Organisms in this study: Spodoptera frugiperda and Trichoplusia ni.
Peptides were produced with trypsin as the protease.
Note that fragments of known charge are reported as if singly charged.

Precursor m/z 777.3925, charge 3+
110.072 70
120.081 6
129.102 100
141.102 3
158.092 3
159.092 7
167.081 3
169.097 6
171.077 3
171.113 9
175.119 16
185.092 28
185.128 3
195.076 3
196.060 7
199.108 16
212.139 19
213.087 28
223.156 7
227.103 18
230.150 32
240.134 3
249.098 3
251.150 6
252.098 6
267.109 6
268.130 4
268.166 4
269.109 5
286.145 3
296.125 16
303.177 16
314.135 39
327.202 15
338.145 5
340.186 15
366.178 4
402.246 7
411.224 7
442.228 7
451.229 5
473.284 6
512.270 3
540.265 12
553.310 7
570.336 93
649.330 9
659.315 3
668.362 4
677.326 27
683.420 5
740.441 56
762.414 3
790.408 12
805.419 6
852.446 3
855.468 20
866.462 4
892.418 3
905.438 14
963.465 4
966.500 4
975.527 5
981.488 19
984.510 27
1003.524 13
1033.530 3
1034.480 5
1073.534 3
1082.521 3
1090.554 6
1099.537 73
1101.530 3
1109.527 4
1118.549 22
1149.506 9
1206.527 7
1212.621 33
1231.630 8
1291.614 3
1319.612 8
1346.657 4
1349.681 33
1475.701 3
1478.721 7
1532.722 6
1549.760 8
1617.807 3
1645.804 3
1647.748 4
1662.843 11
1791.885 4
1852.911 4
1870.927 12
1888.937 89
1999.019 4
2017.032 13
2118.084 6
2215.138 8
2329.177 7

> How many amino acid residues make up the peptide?
Number of residues: 22.

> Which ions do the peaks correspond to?
ion	m/z
y1 +R	175.119
y3 +GA	303.177
y4 +V	402.246
y5 +A	473.284
y6 +P	570.336
y7 +L	683.420
y8 +G	740.441
y9 +D	855.468
y10 +E	984.510
y11 +D	1099.537
y12 +I	1212.621
y13 +H	1349.681
y14 +E	1478.721
y15 +A	1549.760
y16 +L	1662.843
y17 +E	1791.885
y18 +P	1888.937
y19 +K	2017.032
y20 +T	2118.084
y21 +P	2215.138
b2 +DP	213.087
b3 +T	314.135
b4 +K	442.228
b8	852.446
b9 +E	981.488
b10 +H	1118.549
b11 +I	1231.630
b12 +D	1346.657
b13 +E	1475.701
b15 +DG	1647.748
y1-NH3	158.092
y6-NH3	553.310
y10-H2O	966.500
y11-NH3	1082.521
y15-NH3	1532.722
y16-NH3	1645.804
y18-H2O	1870.927
y19-H2O	1999.019
b2-H2O	195.076
b3-H2O	296.125
b10-NH3	1101.530
a2	185.092
a10	1090.554
internal-PA-CO	141.102
internal-PA	169.097
internal-GL	171.113
internal-LA	185.128
internal-PT	199.108
internal-TK-H2O	212.139
internal-HI-CO	223.156
internal-PE	227.103
internal-TK	230.150
internal-EH-H2O	249.098
internal-HI	251.150
internal-EH	267.109
internal-GLP	268.166
internal-PTK	327.202
internal-AEH	338.145
internal-PEL	340.186
internal-HID	366.178
internal-PELA	411.224
internal-LAEH	451.229
internal-PELAE	540.265
internal-PELAEH	677.326
immonium H	110.072

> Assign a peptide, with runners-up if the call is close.
DPTKPELAEHIDEDGLPAVGAR [almost certain, 99%]

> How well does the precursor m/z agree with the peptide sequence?
Taking 777.3923 as the calculated m/z, the error equals +0.3 ppm.